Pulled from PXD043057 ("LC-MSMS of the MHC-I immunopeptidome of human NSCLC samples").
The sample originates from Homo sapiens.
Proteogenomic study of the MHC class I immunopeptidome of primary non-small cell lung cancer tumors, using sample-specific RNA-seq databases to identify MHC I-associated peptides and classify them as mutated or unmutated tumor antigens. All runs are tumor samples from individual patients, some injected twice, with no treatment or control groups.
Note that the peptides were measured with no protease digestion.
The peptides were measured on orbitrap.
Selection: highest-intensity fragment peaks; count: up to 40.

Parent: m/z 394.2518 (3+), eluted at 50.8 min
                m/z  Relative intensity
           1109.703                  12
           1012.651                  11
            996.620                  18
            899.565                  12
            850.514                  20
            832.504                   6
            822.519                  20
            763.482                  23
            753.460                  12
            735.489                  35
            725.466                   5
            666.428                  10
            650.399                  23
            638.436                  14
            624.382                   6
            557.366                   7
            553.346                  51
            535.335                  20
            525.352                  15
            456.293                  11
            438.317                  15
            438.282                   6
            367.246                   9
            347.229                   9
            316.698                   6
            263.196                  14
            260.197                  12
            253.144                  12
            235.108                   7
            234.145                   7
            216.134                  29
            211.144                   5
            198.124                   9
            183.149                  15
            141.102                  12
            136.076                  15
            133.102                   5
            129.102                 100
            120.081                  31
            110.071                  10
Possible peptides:
#1 APIRVSPLSKL (0.90)
PTMs: none; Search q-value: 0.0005; From protein: Mitogen-activated protein kinase-binding protein 1 (MAPKBP1, O60336); Measured neutral mass: 1179.734 Da; Stretches of unproven order: V5-S6, P7-L8, K10-L11
Peak labels:
260.197,y2 +KL
347.229,y3 +S
557.366,y5 +PL
899.565,y8 +RVS
1012.651,y9 +I
1109.703,y10 +P
438.282,b4
624.382,b6 +VS
141.102,a2